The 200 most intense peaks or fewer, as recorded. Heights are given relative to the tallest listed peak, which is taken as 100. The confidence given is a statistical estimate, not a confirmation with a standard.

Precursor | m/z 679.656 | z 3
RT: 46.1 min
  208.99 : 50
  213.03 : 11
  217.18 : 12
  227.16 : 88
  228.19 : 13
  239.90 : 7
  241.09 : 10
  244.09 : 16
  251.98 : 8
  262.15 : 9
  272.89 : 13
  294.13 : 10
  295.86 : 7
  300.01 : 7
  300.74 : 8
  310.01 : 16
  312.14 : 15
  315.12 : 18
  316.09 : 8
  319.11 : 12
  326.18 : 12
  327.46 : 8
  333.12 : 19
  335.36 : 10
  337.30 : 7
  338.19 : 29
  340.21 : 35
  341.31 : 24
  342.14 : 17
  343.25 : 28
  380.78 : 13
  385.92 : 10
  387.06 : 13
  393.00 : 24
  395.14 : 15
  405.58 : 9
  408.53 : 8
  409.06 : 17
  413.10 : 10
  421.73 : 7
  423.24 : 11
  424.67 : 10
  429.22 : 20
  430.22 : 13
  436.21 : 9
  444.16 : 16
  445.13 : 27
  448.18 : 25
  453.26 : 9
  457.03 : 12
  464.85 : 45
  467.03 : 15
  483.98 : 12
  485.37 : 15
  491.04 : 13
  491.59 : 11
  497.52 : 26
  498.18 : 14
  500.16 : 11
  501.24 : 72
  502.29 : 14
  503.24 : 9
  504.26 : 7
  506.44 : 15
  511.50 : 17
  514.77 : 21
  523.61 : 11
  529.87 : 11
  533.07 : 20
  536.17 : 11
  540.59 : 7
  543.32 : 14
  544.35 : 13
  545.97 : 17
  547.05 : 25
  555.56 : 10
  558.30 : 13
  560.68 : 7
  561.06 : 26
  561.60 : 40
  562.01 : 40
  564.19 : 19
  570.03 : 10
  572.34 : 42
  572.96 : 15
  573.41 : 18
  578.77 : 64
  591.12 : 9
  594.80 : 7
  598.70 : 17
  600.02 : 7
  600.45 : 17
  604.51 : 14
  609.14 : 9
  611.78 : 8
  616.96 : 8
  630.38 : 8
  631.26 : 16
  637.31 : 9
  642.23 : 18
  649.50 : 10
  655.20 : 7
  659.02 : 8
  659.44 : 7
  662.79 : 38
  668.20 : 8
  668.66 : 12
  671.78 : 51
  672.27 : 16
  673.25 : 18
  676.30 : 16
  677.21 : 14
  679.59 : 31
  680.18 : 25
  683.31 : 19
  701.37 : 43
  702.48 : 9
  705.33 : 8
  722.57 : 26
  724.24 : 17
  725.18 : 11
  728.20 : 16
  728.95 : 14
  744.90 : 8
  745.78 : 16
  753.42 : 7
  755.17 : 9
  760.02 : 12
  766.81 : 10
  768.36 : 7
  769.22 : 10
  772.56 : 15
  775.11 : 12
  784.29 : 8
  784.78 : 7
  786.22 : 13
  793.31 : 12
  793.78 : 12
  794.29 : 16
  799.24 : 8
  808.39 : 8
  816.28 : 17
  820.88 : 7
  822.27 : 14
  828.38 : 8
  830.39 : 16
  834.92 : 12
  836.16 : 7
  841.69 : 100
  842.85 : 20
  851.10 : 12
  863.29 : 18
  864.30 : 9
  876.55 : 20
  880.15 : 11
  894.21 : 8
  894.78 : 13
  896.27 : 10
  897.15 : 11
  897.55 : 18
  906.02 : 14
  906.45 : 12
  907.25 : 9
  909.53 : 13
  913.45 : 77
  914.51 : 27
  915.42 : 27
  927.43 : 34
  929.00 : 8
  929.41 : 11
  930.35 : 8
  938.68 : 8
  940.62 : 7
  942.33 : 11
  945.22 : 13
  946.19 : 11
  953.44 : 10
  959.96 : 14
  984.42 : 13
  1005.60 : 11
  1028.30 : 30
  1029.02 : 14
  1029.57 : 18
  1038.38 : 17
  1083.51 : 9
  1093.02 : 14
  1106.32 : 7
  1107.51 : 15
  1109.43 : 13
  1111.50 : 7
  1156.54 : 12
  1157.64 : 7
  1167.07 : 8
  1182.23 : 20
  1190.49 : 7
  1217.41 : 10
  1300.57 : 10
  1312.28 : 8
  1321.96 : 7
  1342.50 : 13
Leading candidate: EPEPEIWKDPDEAGTPAR, very strong
Chemical formula: C89H133N23O32 | Monoisotopic mass: 2035.9487 Da | Bond coverage: 11 of 17 | Order not fixed by the main ion series: E1-P2, E5-I6, P10-D11, G14-T15, P16-R18
Identified fragments:
ion	m/z
b2	227.16
b3-H2O	338.19
y3	343.25
b4	453.26
y5	501.24
y5+i	502.29
y10(2+)	514.77
y15(3+)	561.60
b5-H2O	564.19
y6	572.34
y11(2+)	578.77
y12(2+)	671.78
y7	701.37
y7+i	702.48
y15(2+)	841.69
y16(2+)	906.02
y9	913.45
y9+i	914.51
y11	1156.54
y11+i	1157.64

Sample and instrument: This one is from Arabidopsis thaliana. The study asks how light and the E3 ligase COP1 control intron retention and nuclear detainment of intron-retained transcripts through the spliceosome during Arabidopsis seedling photomorphogenesis. For this proteomics part, tagged dominant cop1-6 suppressor proteins (DCS1–DCS6) were immunoprecipitated from overexpression lines, and co-purified proteins were identified to define the DCS interactomes and their links to the spliceosome. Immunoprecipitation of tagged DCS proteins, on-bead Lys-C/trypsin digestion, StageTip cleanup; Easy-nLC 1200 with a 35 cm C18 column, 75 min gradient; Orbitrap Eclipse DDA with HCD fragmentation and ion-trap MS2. Experimental condition: genotype: DCS5 overexpression (YFP tag); treatment: immunoprecipitation bait DCS5 (YFP tag). Digestion was done with trypsin. Fragmented using HCD. Fragment m/z values are accurate only to about 0.5.